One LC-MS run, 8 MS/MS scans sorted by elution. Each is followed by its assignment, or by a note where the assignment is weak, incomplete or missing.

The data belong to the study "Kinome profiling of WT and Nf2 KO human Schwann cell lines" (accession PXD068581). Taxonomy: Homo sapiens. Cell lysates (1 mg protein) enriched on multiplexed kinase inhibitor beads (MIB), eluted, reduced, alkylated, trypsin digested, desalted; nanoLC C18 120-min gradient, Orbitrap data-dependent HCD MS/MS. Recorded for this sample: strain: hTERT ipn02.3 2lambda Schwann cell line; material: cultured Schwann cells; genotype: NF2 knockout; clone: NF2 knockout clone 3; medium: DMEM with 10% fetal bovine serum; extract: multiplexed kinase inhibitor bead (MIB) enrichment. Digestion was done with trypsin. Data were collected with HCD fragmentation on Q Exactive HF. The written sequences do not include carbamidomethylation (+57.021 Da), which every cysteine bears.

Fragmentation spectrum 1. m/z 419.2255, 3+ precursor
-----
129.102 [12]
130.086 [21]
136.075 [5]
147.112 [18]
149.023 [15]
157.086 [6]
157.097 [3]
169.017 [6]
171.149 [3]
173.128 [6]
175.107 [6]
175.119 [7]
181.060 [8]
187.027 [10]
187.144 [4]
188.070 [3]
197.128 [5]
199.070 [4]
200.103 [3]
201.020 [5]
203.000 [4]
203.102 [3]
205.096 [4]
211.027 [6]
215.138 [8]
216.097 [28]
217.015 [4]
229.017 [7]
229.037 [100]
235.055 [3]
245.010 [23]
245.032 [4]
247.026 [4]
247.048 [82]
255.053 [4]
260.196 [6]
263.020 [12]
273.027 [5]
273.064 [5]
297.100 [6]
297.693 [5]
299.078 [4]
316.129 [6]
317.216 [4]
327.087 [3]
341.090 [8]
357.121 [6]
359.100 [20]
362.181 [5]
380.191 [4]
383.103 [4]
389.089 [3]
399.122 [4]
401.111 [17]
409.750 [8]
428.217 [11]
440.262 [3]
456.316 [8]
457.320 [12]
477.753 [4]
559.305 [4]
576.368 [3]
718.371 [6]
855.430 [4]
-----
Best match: TTVVHNATDGIK
Confidence in the match: probable
Competing matches: nothing close
Modified residues: none
Explained intensity: 15%
Bonds covered: 7 of 11
Termini: one end was not made by the enzyme
Identified fragments: 147.11 y1, 260.20 y2, 317.22 y3, 718.37 y7, 855.43 y8, 428.22 y8 2+, 477.75 y9 2+, 203.10 b2, 129.10 y1-H2O, 130.09 y1-NH3, 175.11 a2

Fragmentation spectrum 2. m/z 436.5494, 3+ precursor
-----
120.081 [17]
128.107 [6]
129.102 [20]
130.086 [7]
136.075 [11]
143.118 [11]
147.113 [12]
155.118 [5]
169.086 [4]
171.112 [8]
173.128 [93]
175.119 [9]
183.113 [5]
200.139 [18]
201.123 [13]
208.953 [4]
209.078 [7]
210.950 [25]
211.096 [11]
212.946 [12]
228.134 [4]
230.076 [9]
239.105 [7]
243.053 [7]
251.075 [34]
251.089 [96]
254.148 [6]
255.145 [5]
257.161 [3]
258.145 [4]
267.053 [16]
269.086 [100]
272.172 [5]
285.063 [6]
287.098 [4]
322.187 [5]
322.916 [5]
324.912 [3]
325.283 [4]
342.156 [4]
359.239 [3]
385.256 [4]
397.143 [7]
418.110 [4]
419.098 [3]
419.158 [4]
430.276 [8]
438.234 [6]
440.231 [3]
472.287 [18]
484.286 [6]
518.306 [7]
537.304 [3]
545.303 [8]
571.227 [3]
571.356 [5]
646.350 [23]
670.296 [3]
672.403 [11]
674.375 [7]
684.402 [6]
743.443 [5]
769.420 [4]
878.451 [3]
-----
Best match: SINDGFHVYQK
Confidence in the match: probable
Competing matches: nothing close
Modified residues: none
Explained intensity: 26%
Bonds covered: 5 of 10
Termini: one end was not made by the enzyme
Identified fragments: 147.11 y1, 438.23 y3, 537.30 y4, 878.45 y7, 201.12 b2, 129.10 y1-H2O, 130.09 y1-NH3, 257.16 y2-H2O, 258.15 y2-NH3, 183.11 b2-H2O, 173.13 a2, 287.10 internal-NDG, 342.16 internal-GFH, 120.08 F immonium, 136.08 Y immonium

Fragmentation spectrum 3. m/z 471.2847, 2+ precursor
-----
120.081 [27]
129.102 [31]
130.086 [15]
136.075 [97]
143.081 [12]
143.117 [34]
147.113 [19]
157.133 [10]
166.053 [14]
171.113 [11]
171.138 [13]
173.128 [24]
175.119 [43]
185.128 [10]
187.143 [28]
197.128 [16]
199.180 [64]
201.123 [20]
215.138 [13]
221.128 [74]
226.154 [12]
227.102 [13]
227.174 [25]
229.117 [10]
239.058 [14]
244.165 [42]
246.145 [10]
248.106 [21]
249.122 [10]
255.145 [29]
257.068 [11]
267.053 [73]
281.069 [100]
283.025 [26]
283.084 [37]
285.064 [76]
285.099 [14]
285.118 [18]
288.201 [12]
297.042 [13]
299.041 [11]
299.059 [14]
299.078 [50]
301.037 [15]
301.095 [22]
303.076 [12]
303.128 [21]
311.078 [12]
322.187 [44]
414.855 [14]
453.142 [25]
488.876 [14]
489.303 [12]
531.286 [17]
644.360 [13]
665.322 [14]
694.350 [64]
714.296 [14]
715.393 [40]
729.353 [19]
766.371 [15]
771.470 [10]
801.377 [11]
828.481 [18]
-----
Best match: ILAAESLPK
Confidence in the match: probable
Competing matches: nothing close
Modified residues: none
Explained intensity: 17%
Bonds covered: 5 of 8
Termini: one end was not made by the enzyme
Identified fragments: 147.11 y1, 244.17 y2, 644.36 y6, 715.39 y7, 828.48 y8, 227.17 b2, 129.10 y1-H2O, 130.09 y1-NH3, 226.15 y2-H2O, 199.18 a2

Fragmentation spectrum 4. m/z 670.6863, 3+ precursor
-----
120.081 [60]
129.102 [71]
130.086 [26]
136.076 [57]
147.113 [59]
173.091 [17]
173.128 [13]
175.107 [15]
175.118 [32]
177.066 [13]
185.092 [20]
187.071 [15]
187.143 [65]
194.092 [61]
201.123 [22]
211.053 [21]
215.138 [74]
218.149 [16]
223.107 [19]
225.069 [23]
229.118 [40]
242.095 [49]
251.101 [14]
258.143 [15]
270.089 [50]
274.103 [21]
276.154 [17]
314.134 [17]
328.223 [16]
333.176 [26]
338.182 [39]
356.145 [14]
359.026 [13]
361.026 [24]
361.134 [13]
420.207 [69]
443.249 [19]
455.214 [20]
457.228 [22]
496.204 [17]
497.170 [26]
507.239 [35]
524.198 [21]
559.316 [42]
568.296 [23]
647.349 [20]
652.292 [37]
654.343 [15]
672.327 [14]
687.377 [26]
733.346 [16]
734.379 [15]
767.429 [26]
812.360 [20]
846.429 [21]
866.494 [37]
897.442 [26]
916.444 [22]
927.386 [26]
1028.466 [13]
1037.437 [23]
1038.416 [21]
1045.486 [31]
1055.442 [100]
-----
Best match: AKPEEVLVVENDQGEVVR
Confidence in the match: probable
Competing matches: nothing close
Modified residues: none
Explained intensity: 14%
Bonds covered: 8 of 17
Termini: one end was not made by the enzyme
Identified fragments: 175.12 y1, 559.32 y5, 687.38 y6, 916.44 y8, 1045.49 y9, 654.34 b6, 767.43 b7, 866.49 b8, 1028.47 y9-NH3, 897.44 y16-NH3 2+

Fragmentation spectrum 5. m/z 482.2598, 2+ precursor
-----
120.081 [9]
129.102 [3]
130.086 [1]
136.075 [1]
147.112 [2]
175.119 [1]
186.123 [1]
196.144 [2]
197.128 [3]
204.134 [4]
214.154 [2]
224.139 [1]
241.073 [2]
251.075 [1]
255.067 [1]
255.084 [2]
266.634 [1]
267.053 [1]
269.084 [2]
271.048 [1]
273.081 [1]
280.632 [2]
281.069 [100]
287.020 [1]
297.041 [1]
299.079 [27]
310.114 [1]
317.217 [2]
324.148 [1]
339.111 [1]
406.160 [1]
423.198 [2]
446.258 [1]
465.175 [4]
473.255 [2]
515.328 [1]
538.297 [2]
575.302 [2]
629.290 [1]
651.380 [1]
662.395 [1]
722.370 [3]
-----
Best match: QLFEELGK
Confidence in the match: probable
Competing matches: nothing close
Modified residues: none
Explained intensity: 16%
Bonds covered: 6 of 7
Termini: one end was not made by the enzyme
Identified fragments: 147.11 y1, 204.13 y2, 317.22 y3, 446.26 y4, 575.30 y5, 722.37 y6, 129.10 y1-H2O, 130.09 y1-NH3, 186.12 y2-H2O, 224.14 b2-H2O, 629.29 b5-H2O, 214.15 a2, 473.26 p-H2O 2+, 120.08 F immonium

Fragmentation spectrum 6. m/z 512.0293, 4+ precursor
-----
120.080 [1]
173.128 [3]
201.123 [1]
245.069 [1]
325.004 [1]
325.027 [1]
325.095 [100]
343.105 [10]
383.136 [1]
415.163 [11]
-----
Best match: unknown

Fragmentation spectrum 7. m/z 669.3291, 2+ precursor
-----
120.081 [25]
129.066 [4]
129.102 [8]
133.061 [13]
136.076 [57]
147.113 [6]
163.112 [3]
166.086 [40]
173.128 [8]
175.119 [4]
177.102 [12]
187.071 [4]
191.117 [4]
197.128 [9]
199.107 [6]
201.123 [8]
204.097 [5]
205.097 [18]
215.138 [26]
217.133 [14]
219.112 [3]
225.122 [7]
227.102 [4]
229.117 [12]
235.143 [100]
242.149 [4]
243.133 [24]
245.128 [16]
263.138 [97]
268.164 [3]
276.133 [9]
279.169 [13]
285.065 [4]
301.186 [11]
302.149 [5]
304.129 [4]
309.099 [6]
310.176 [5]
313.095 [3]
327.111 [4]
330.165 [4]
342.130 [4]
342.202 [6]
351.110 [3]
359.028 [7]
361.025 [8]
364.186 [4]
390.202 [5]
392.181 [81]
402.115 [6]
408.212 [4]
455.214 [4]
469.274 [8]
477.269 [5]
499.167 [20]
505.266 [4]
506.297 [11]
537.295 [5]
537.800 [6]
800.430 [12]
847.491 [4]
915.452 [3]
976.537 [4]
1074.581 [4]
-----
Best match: no confident match

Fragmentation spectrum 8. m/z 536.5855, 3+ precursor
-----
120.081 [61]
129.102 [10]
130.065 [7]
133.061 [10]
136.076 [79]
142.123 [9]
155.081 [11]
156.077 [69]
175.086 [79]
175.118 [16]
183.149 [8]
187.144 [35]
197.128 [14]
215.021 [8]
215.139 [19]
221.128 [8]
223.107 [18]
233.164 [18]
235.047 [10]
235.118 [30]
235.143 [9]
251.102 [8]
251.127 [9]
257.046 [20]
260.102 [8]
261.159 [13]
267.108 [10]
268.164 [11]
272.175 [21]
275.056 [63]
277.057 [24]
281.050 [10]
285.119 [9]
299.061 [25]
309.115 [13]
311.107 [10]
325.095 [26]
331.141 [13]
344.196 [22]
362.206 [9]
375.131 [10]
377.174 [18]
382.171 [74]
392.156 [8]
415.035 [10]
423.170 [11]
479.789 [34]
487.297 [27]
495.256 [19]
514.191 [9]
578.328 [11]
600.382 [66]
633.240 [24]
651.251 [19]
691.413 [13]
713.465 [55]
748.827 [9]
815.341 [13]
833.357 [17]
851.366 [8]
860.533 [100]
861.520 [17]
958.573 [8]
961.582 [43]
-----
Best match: HPWDDISYVLPEH
Confidence in the match: confident
Competing matches: nothing close
Modified residues: none
Explained intensity: 25%
Bonds covered: 7 of 12
Termini: one end was not made by the enzyme
Identified fragments: 156.08 y1, 285.12 y2, 382.17 y3, 495.26 y4, 235.12 b2, 651.25 b5, 851.37 b7, 267.11 y2-H2O, 633.24 b5-H2O, 833.36 b7-H2O, 514.19 internal-PWDD, 136.08 Y immonium